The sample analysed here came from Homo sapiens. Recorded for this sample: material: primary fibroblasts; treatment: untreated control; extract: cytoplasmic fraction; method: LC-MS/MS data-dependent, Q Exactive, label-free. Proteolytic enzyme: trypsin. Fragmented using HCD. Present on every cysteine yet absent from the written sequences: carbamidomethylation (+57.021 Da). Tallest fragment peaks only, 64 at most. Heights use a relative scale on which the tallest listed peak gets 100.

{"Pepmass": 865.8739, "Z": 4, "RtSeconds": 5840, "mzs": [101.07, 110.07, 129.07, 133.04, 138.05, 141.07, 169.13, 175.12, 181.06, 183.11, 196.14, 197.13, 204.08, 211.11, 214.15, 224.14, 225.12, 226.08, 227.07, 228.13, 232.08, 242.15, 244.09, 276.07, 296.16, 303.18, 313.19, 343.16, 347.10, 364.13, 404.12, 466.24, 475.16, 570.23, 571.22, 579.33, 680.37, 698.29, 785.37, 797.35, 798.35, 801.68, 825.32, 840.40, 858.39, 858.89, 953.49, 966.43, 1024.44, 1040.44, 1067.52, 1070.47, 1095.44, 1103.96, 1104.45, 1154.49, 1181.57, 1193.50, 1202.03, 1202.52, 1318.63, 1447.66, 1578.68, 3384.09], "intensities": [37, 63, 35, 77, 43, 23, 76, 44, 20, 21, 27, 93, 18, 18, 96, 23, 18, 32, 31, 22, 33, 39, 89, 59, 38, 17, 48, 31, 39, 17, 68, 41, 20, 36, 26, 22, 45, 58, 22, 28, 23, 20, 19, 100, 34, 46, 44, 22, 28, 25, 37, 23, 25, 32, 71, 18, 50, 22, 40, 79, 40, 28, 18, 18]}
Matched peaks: 101.07 -> a1+, 110.07 -> immonium H, 133.04 -> immonium C(cam), 169.13 -> int PV-CO, 175.12 -> y1+, 197.13 -> int PV, 214.15 -> a2+, 224.14 -> b2-H2O+, 225.12 -> b2-NH3+, 228.13 -> int QV, 232.08 -> int AC, 242.15 -> b2+, 244.09 -> int DQ, 276.07 -> int CD, 296.16 -> b3-NH3+, 303.18 -> y2+, 313.19 -> b3+, 343.16 -> int DQV, 347.10 -> int ACD, 404.12 -> int CDQ, 466.24 -> y3+, 475.16 -> int ACDQ, 570.23 -> b5-H2O+, 571.22 -> b5-NH3+, 579.33 -> y4+, 680.37 -> y5+, 698.29 -> b6-H2O+, 797.35 -> b7-H2O+, 798.35 -> b7-NH3+, 801.68 -> y19+++, 840.40 -> y6+, 858.39 -> y13++, 858.89 -> y13++ isotope, 953.49 -> y7+, 966.43 -> y15++, 1040.44 -> b9-H2O+, 1067.52 -> y8+, 1095.44 -> y17-NH3++, 1103.96 -> y17++, 1181.57 -> y9+, 1193.50 -> y19-NH3++, 1202.03 -> y19++, 1318.63 -> y10+, 1447.66 -> y11+
Best hit: QLACDQVQDPVCDTDHMEHNNLCTLYQR
Probability: 99%
Theoretical neutral mass: 3459.4700 Da | Precursor error: -1.0 ppm | Matched intensity: 76% | Observed mass: 3459.466 Da